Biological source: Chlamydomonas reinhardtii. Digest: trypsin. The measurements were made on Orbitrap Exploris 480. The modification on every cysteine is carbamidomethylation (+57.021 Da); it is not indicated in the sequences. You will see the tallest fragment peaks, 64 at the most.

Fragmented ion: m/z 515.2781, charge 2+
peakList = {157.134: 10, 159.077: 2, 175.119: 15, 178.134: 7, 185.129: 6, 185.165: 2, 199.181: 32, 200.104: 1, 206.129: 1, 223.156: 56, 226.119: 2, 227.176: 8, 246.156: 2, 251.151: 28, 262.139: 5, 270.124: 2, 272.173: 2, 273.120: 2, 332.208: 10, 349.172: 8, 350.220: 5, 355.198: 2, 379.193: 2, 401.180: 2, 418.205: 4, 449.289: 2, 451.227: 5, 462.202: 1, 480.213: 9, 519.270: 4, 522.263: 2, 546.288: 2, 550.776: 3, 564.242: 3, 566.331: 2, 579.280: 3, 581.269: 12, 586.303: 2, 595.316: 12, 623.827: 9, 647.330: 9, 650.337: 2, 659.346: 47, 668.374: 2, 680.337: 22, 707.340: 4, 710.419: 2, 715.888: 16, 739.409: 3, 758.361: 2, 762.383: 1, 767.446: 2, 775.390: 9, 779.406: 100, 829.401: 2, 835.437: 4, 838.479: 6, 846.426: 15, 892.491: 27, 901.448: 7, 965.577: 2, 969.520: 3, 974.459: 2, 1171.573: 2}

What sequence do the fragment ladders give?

The precursor is at m/z 515.2781, its charge is 2+, and its neutral mass is 1028.542 Da.

Reading from the C-terminal end, the y series starts at water plus a proton (19.018):
y1 175.119: +156.101 = R
y ion 418.205: +243.086 = a gap that fits D + Q, or E + N, or G + W (order open)
y ion 581.269: +163.064 = Y
y ion 680.337: +99.068 = V
y ion 779.406: +99.069 = V
y ion 892.491: +113.085 = L/I
Between the last y ion and the whole peptide (MH+): 137.06 = H

Stepping through the b ions from the N-terminus, beginning from a proton (1.007):
b2 251.151: +250.144 = a gap that fits H + L/I (order open)
b3 350.220: +99.069 = V
b4 449.289: +99.069 = V

These singly charged ions give only part of the sequence: HLVVY[gap 243.086]R. Any L could be I.

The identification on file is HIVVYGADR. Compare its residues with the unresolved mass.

243.086 = GAD (calculated 243.086)
Total: 1028.540 Da calculated, 1028.542 Da from the precursor.

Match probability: 0.99
Peak assignments:
- 175.119: y1
- 418.205: y4
- 581.269: y5
- 680.337: y6
- 779.406: y7
- 892.491: y8
- 251.151: b2
- 350.220: b3
- 449.289: b4
- 273.120: y2-NH3
- 401.180: y4-NH3
- 564.242: y5-NH3
- 762.383: y7-NH3
- 332.208: b3-H2O
- 223.156: a2
Probable co-eluting peptide: IIAGPEKKGAVMSDK, charge 3, m/z 515.29; its peaks: b2 227.176, y2 262.139, y3 349.172, y4 480.213, y5 579.280, y7 707.340, y8 835.437, b10 965.577